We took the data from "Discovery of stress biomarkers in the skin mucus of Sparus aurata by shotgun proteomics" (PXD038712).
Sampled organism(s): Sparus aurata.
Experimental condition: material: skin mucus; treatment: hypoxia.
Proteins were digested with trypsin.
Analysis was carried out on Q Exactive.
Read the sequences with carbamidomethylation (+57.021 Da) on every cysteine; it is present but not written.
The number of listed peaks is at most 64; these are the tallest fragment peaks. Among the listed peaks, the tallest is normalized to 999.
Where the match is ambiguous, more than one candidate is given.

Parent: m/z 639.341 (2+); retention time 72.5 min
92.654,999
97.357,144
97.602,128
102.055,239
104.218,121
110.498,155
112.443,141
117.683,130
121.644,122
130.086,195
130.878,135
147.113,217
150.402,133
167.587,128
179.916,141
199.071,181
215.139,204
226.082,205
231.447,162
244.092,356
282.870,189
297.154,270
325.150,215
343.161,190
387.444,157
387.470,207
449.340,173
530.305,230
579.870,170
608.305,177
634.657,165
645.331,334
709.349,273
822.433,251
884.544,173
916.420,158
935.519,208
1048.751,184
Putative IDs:
1. ENVLITEGAGFK (0.99)
Theoretical neutral mass: 1276.6663 Da | Backbone bonds with an ion: 6 of 11 | Protein's organism: Sparus aurata | Neutral mass: 1276.667 Da
Fragment annotation:
102.055: a1
130.086: y1-NH3
147.113: y1
226.082: b2-H2O
244.092: b2
325.150: b3-H2O
343.161: b3
608.305: y6
709.349: y7
822.433: y8
935.519: y9